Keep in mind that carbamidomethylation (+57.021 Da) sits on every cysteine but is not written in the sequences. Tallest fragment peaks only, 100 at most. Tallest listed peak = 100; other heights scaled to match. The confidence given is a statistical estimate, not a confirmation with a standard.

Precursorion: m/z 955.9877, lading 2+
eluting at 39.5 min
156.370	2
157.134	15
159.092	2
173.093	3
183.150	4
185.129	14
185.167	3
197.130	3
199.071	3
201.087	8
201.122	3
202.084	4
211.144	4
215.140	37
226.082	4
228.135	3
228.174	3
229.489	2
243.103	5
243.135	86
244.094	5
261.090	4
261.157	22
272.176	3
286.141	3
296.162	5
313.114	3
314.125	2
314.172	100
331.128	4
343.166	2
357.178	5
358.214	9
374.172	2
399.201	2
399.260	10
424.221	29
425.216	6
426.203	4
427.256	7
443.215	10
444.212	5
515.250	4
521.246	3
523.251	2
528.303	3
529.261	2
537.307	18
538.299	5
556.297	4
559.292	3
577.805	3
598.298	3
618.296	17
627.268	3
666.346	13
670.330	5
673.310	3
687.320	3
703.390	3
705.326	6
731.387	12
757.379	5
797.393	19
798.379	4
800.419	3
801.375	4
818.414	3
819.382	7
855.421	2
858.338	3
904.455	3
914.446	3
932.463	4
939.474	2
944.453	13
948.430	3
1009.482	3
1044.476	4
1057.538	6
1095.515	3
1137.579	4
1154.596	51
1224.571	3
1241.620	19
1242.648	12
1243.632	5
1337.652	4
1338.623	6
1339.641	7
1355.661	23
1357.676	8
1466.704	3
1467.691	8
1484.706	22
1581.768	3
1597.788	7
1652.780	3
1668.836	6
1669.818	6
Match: IEALENSPLFMEIYNK
Confidence: high, 99%
Chemical formula: C87H135N19O27S; Theoretical neutral mass: 1909.9496 Da; Explained intensity: 77%; Neutral mass: 1909.961 Da; Order not fixed by the main ion series: I1-E2, N15-K16
What each peak is: 157.134 (internal-AL-CO), 173.093 (internal-EA-CO), 183.150 (internal-PL-CO), 185.129 (internal-AL), 201.087 (internal-EA), 202.084 (internal-NS), 211.144 (internal-PL), 215.140 (a2), 226.082 (internal-EN-H2O), 243.135 (b2), 244.094 (internal-EN), 261.090 (internal-ME), 261.157 (y2), 296.162 (b3-H2O), 313.114 (internal-ENS-H2O), 314.172 (b3), 331.128 (internal-ENS), 357.178 (internal-LEN), 358.214 (internal-PLF), 374.172 (internal-MEI), 399.260 (a4), 424.221 (y3), 427.256 (b4), 443.215 (internal-EALE), 444.212 (internal-LENS), 521.246 (internal-LFME), 528.303 (a5), 537.307 (y4), 556.297 (b5), 577.805 (y9++), 618.296 (internal-PLFME), 666.346 (y5), 670.330 (b6), 757.379 (b7), 797.393 (y6), 944.453 (y7), 1057.538 (y8), 1137.579 (y9-NH3), 1154.596 (y9), 1241.620 (y10), 1337.652 (y11-H2O), 1338.623 (y11-NH3), 1355.661 (y11), 1466.704 (y12-H2O), 1467.691 (y12-NH3), 1484.706 (y12), 1597.788 (y13), 1668.836 (y14)

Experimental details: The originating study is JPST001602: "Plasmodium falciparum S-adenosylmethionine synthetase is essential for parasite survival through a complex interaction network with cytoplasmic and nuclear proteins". The sample: organism: Plasmodium falciparum; strain: NF54; extract: streptavidin pull-down of biotinylated proteins; method: nanoLC-MS/MS Orbitrap Exploris 480 DDA positive mode. Cleaved with trypsin. Acquired with HCD fragmentation.